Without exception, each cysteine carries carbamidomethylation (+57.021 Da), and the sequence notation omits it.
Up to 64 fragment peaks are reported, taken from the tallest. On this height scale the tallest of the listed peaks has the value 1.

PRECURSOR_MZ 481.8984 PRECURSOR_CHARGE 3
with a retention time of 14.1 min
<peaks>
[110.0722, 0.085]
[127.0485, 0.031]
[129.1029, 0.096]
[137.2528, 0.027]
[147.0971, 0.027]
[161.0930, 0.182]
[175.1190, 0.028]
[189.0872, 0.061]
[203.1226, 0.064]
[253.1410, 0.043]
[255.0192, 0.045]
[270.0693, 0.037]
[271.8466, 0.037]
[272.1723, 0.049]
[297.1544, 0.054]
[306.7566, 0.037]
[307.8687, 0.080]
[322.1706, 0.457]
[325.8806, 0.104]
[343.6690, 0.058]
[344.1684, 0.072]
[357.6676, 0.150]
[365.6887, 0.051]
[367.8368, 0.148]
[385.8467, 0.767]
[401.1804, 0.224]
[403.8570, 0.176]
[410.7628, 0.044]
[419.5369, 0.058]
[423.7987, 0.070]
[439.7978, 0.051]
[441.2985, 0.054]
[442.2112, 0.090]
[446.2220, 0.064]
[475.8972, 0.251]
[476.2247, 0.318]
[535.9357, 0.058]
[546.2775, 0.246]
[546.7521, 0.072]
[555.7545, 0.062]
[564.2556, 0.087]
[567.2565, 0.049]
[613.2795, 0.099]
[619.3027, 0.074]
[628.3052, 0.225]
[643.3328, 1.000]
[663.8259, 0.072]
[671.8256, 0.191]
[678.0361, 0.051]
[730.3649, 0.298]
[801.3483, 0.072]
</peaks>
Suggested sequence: TSKEMHSPGQWR
Certainty: almost certain, 99%
PTMs: none | Formula: C61H94N20O19S | Monoisotopic mass: 1442.6725 Da | Explained intensity: 60% | Source protein: Decapping and exoribonuclease protein (DXO, O77932) | Protein positions: 256-267
Fragment annotation:
imm. H: 110.0722
a2: 161.0930
y1: 175.1190
b2: 189.0872
y5^2: 322.1706
y2-NH3: 344.1684
b6^2: 357.6676
y6^2: 365.6887
b7^2: 401.1804
b4: 446.2220
parent-H2O^3: 475.8972
parent-NH3^3: 476.2247
y4: 546.2775
y9^2: 564.2556
y10-H2O^2: 619.3027
y10^2: 628.3052
y5: 643.3328
y11^2: 671.8256
y6: 730.3649
b7: 801.3483

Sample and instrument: Organism: Homo sapiens. Digestion of the proteins employed trypsin. Fragmentation technique: HCD.